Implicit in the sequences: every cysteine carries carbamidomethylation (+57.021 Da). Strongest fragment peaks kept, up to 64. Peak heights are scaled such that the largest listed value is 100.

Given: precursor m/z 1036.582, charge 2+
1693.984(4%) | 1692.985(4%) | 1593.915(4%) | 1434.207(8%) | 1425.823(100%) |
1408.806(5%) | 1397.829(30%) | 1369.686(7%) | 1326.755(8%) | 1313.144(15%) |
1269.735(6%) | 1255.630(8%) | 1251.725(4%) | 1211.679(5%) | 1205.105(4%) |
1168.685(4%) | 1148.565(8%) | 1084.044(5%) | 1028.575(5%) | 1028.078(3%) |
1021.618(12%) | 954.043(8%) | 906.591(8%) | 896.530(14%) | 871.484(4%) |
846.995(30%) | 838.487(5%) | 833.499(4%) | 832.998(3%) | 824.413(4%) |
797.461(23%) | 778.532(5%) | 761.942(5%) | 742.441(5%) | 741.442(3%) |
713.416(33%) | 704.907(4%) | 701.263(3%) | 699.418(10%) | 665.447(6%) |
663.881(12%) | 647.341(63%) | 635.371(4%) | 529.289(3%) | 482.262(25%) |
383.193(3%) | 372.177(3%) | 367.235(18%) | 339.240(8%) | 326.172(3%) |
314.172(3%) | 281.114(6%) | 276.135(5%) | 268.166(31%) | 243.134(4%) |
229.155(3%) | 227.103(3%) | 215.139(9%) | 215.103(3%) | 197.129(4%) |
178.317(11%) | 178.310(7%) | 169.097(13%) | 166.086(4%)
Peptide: KPARVILQDFTGVPAVVDF
Certainty: 99%
Modifications: none | Calculated monoisotopic mass: 2071.1466 Da | Protein: Cytoplasmic aconitate hydratase (ACO1, P21399) | Location: 79-97 | Taxon: Homo sapiens
Peak annotations:
1693.984(4%) b16 isotope | 1692.985(4%) b16 | 1593.915(4%) b15 | 1434.207(8%) ? | 1425.823(100%) b13 |
1408.806(5%) b13-NH3 | 1397.829(30%) a13 | 1369.686(7%) ? | 1326.755(8%) b12 | 1313.144(15%) ? |
1269.735(6%) b11 | 1255.630(8%) ? | 1251.725(4%) b11-H2O | 1211.679(5%) ? | 1205.105(4%) ? |
1168.685(4%) b10 | 1148.565(8%) y11-H2O | 1084.044(5%) ? | 1028.575(5%) parent-NH3++ isotope | 1028.078(3%) parent-NH3++ |
1021.618(12%) b9 | 954.043(8%) b18++ | 906.591(8%) b8 | 896.530(14%) b17++ | 871.484(4%) ? |
846.995(30%) b16++ | 838.487(5%) b16-NH3++ | 833.499(4%) ? | 832.998(3%) ? | 824.413(4%) ? |
797.461(23%) b15++ | 778.532(5%) b7 | 761.942(5%) b14++ | 742.441(5%) ? | 741.442(3%) ? |
713.416(33%) b13++ | 704.907(4%) b13-NH3++ | 701.263(3%) ? | 699.418(10%) ? | 665.447(6%) b6 |
663.881(12%) b12++ | 647.341(63%) y6 | 635.371(4%) b11++ | 529.289(3%) ? | 482.262(25%) internal-PAVVD |
383.193(3%) ? | 372.177(3%) ? | 367.235(18%) internal-VPAV | 339.240(8%) ? | 326.172(3%) ? |
314.172(3%) internal-VVD | 281.114(6%) y2 | 276.135(5%) ? | 268.166(31%) internal-VPA | 243.134(4%) ? |
229.155(3%) ? | 227.103(3%) ? | 215.139(9%) ? | 215.103(3%) internal-VD | 197.129(4%) internal-VP |
178.317(11%) ? | 178.310(7%) ? | 169.097(13%) internal-PA | 166.086(4%) y1

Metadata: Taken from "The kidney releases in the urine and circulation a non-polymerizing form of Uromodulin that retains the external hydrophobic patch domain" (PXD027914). Organism of origin: Homo sapiens. The sample: method: Orbitrap Fusion Lumos, chymotrypsin digest, EThcD. Proteins were cut into peptides with chymotrypsin. The experiment used HCD for fragmentation.